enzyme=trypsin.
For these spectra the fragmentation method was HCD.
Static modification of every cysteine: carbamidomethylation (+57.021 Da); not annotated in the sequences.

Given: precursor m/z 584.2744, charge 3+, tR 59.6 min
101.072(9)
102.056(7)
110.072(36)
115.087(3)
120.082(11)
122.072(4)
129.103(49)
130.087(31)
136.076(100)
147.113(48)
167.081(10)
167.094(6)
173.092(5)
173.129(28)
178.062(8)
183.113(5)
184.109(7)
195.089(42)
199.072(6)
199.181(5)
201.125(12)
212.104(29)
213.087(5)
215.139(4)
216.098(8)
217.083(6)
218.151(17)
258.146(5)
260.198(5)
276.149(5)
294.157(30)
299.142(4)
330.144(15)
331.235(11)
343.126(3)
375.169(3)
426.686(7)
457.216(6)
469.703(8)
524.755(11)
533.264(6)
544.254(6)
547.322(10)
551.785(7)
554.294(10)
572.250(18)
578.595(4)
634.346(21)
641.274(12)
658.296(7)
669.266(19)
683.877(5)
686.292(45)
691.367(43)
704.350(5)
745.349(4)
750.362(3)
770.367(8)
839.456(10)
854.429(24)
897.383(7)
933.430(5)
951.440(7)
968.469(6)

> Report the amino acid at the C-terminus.
Lysine, K.

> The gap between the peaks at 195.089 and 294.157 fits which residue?
That is a gap of 99.068, so it matches valine (V) (residue mass 99.068).

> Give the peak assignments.
  136.076 immonium Y
  129.103 y1-H2O
  147.113 y1
  686.292 b6
  691.367 y7
  195.089 b2
  110.072 immonium H
  130.087 y1-NH3
  294.157 b3
  212.104 int. NP
  854.429 y8
  634.346 y6
  669.266 b6-NH3
  572.250 b5
  218.151 y2
  201.125 y2-NH3
  331.235 y3
  524.755 y10-NH3²⁺
  770.367 y14-NH3²⁺
  102.056 immonium E
  658.296 a6
  897.383 b8
  951.440 y9-NH3
  184.109 int. NP-CO
  533.264 y10²⁺
  968.469 y9
  199.072 int. SE-H2O
  457.216 b4
  167.094 a2
  217.083 int. SE
  544.254 a5
  276.149 b3-H2O
  578.595 p-NH3³⁺
  375.169 int. PNY

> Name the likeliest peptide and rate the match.
GHVYN(deam)NPNYGSSELAK
Confidence: 95%
Next best: -

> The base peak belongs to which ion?
Identity of m/z 136.076: immonium Y - the immonium ion of tyrosine.

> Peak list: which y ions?
y1, y2, y3, y6, y7, y8, y9 and y10.

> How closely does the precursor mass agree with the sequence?
Calc. m/z 584.2726, error +3.2 ppm.